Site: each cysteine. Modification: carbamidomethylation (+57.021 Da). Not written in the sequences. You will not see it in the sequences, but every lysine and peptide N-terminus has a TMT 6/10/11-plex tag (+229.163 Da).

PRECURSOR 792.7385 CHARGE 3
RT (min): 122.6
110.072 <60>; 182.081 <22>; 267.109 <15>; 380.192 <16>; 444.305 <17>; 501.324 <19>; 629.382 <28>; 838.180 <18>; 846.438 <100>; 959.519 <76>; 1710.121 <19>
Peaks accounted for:
- 182.08: y1 +Y
- 444.31: b2 +TL
- 501.32: b3 +G
- 629.38: b4 +Q
- 846.44: b6 +CG
- 959.52: b7 +I
- 267.11: internal HE
- 380.19: internal IHE
- 110.07: Imm-H
Call: TLGQCGIICIEDLIHEIY (0.90)
Modified residues: only the fixed ones
Chemical formula: C102[13C]4H171N24[15N]O32S2
Error: -5.5 ppm
Intensity explained: 91%
Cleavages seen: 6 of 17
Protein match: Large ribosomal subunit protein uL30 (rpl7, Q6Q417)

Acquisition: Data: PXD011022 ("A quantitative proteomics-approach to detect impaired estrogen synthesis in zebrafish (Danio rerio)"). Sample source (organism): Danio rerio. Sample details: material: liver; time: 21 days exposure. The protease here was trypsin. The data come from Q Exactive.